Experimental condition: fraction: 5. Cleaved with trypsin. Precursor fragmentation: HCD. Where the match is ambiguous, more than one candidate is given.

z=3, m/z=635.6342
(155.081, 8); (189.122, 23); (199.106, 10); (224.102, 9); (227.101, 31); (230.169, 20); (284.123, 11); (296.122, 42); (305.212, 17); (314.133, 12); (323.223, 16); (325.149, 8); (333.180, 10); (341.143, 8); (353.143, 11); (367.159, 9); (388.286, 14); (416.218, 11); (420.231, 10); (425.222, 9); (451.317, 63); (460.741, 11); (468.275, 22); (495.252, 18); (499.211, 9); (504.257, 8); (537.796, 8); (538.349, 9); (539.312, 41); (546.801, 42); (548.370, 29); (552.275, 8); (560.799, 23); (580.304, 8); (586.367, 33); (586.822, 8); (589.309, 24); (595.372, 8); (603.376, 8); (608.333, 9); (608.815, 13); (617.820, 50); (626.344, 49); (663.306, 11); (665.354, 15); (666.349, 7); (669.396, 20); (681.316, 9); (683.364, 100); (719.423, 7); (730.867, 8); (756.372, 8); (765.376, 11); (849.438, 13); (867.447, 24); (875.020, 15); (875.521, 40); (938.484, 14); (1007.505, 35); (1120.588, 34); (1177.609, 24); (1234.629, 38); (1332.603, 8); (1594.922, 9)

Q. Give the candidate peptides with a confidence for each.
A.
#1 [+304.2071]-YASGPSAS[+79.9663]LGGPESAVA: probable

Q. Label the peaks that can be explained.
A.
  189.122 y2
  468.275 b1
  539.312 b2
  626.344 b3
  683.364 b4
  867.447 b6
  938.484 b7
  1332.603 b11
  608.333 b3-H2O
  665.354 b4-H2O
  849.438 b6-H2O
  1007.505 b8-H3PO4
  1120.588 b9-H3PO4
  1177.609 b10-H3PO4
  1234.629 b11-H3PO4
  284.123 internal GPE
  296.122 internal PES-H2O
  314.133 internal PES
  341.143 internal GGPE
  305.212 cleaved tag

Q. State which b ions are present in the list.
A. b1, b2, b3, b4, b6, b7 and b11.

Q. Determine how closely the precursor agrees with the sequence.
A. The expected m/z is 635.6369, making the error -4.3 ppm.

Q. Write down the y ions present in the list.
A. y2.

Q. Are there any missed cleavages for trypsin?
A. None present.